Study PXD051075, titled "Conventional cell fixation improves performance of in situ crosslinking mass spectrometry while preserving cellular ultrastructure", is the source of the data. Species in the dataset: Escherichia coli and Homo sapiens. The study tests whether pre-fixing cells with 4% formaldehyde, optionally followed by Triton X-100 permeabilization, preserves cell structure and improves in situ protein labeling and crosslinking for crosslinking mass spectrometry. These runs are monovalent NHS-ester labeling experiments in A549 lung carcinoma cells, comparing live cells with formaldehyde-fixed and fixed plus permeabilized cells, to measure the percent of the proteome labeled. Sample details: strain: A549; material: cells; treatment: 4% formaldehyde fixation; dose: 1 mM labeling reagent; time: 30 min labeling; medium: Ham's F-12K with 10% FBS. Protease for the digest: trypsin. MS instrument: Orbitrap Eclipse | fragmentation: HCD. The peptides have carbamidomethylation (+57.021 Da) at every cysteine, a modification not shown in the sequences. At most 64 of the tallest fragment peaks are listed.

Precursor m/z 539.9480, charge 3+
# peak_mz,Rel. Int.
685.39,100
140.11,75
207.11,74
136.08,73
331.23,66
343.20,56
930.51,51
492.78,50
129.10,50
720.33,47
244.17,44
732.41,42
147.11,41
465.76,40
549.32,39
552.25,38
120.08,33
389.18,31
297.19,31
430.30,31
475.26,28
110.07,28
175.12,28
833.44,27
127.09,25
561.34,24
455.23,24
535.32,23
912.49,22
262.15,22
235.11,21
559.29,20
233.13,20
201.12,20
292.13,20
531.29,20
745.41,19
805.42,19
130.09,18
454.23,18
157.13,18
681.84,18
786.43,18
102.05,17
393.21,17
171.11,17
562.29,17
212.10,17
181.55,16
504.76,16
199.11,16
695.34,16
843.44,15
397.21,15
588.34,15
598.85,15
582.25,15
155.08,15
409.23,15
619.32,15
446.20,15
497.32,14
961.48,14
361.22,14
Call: AYGPGIEPTGNMVK[+56.0262]K
Posterior probability: 0.90
PTMs: propionylation on K14
Bonds covered: 11 of 14
Fragment annotation:
102.05: imm. E
129.10: y1-H2O
130.09: y1-NH3
136.08: imm. Y
147.11: y1
207.11: a2
212.10: int(GPG)
235.11: b2
292.13: b3
331.23: y2
389.18: b4
397.21: int(PGIE)
430.30: y3
446.20: b5
465.76: y8^2
531.29: a6
559.29: b6
561.34: y4
732.41: y6
912.49: y8-H2O
930.51: y8